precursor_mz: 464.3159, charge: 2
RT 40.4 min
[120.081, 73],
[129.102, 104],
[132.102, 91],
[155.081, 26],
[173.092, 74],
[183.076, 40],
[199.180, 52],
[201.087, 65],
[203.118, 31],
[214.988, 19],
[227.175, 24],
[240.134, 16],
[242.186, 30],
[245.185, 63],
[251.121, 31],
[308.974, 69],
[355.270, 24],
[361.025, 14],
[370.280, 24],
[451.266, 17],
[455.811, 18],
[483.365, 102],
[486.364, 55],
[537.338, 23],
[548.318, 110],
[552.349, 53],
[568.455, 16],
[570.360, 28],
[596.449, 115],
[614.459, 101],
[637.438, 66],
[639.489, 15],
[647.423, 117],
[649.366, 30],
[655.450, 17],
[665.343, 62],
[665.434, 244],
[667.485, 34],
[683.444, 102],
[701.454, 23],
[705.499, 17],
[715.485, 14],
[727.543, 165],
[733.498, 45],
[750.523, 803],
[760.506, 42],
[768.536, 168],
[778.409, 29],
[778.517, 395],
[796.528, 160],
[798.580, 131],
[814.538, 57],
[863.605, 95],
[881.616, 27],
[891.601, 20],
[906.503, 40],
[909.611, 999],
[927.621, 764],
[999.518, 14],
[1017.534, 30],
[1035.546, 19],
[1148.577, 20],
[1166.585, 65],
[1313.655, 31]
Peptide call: EALKKLIL
Match confidence: moderate
Not ruled out: EALKKIII - very low
Interpreted peaks (first sequence): 132.10 -> y(1), 173.09 -> a(2), 183.08 -> b(2)-H2O, 201.09 -> b(2), 227.18 -> y(2)-H2O, 245.19 -> y(2), 355.27 -> internal-KLI, 370.28 -> internal-LKK, 483.37 -> internal-LKKL, 486.36 -> y(4), 552.35 -> b(5)-H2O, 570.36 -> b(5), 614.46 -> y(5), 655.45 -> a(6), 665.43 -> b(6)-H2O, 683.44 -> b(6), 727.54 -> y(6), 768.54 -> a(7), 778.52 -> b(7)-H2O, 796.53 -> b(7), 798.58 -> y(7), 927.62 -> prec

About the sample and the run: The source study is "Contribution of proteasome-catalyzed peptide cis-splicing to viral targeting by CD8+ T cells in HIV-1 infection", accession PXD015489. Sampled organism(s): Homo sapiens. Sample conditions: strain: C8166; material: T cell line cells; treatment: uninfected; extract: HLA class I-bound peptides (W6/32 immunoprecipitation). The samples were not digested with a protease. The measurements were made on Orbitrap Fusion Lumos.